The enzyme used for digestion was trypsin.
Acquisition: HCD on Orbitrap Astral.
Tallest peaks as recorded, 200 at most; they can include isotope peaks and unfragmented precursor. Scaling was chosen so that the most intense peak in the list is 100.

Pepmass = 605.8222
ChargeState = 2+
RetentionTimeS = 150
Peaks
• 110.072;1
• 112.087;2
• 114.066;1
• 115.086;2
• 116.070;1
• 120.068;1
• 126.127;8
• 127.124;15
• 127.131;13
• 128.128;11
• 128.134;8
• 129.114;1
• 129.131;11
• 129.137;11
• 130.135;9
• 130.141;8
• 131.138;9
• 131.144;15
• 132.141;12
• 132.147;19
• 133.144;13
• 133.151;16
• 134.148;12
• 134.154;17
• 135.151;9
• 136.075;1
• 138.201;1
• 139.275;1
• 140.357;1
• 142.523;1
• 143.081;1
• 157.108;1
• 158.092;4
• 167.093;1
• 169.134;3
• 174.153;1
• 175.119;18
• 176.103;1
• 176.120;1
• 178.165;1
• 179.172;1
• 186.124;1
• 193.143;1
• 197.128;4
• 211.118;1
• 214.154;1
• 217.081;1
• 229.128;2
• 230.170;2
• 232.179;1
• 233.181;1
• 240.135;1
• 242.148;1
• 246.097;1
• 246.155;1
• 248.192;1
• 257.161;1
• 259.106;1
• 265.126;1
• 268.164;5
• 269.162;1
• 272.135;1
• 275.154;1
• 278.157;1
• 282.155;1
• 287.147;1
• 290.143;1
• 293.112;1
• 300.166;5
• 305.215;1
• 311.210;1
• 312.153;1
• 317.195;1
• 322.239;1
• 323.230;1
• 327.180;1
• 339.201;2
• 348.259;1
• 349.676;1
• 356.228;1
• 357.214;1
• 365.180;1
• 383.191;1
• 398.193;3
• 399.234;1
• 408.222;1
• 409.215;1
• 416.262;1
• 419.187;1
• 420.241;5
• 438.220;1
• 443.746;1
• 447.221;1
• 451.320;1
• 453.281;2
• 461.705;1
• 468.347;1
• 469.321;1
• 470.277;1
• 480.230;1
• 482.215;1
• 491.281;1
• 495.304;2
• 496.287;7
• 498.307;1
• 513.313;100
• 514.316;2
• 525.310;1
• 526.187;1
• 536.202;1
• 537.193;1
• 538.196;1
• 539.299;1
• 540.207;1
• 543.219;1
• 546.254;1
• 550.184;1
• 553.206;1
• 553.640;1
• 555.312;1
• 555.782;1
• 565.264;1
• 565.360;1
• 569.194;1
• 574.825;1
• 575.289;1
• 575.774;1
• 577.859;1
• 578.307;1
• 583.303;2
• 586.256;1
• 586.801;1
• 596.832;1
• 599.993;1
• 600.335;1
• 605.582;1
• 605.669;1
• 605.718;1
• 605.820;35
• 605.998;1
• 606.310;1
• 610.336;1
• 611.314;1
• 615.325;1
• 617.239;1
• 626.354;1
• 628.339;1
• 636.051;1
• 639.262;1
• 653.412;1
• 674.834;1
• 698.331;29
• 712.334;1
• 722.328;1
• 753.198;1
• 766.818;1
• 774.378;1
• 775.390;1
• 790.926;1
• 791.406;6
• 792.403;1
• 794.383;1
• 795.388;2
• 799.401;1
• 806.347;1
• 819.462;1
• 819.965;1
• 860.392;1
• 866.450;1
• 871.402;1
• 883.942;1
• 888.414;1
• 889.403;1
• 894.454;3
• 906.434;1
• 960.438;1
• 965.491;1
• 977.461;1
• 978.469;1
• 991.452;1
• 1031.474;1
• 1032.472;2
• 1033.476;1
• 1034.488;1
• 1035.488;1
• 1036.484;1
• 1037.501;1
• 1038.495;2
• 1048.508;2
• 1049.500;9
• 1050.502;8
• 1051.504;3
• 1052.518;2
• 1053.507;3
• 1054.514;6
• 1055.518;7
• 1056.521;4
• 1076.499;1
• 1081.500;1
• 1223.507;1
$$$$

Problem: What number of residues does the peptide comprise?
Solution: 8 residues in total.

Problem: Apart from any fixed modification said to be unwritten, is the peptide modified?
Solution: Yes. The peptide carries the following: a TMTpro tag on the N-terminus.

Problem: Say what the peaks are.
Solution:
* 513.313 = y5
* 605.820 = p 2+
* 698.331 = b3
* 132.147 = tag reporter
* 175.119 = y1
* 134.154 = tag reporter
* 133.151 = tag reporter
* 131.144 = tag reporter
* 127.124 = tag reporter
* 127.131 = tag reporter
* 133.144 = tag reporter
* 132.141 = tag reporter
* 134.148 = tag reporter
* 129.137 = tag reporter
* 128.128 = tag reporter
* 129.131 = tag reporter
* 131.138 = tag reporter
* 135.151 = tag reporter
* 130.135 = tag reporter
* 130.141 = tag reporter
* 126.127 = tag reporter
* 128.134 = tag reporter
* 496.287 = y5-NH3
* 791.406 = y7
* 300.166 = y3-NH3
* 420.241 = b1
* 268.164 = int(PVA)
* 158.092 = y1-NH3
* 197.128 = int(PV)
* 894.454 = b5
* 169.134 = int(PV-CO)
* 514.316 = y5 iso1
* 229.128 = y2-NH3
* 795.388 = b4
* 583.303 = b2
* 112.087 = imm(R-NH3)
* 115.086 = int(AA-CO)
* 339.201 = int(PVAA)
* 246.155 = y2
* 317.195 = y3
* 305.215 = whole tag
* 965.491 = b6
* 416.262 = y4
* 157.108 = y1-H2O
* 610.336 = y6-H2O
* 555.312 = a2
* 611.314 = y6-NH3
* 628.339 = y6
* 136.075 = imm(Y)
* 143.081 = int(AA)
* 257.161 = y5 2+
* 399.234 = y4-NH3
* 383.191 = int(DPVA)
* 312.153 = int(DPV)
* 774.378 = y7-NH3
* 176.120 = y1 iso1
* 792.403 = y7 iso1
* 242.148 = int(VAA)
* 129.114 = imm(R)

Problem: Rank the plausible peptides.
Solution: [+304.2071]-DYDPVAAR (prob. 99%)

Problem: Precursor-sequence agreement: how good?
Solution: The computed m/z is 605.8230; the error is therefore -1.3 ppm.

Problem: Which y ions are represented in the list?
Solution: y1, y2, y3, y4, y5, y6 and y7.

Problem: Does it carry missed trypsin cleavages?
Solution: No site was missed.

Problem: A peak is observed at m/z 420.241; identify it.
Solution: What appears at m/z 420.241 is b1, namely the first residue (D), charge 1+.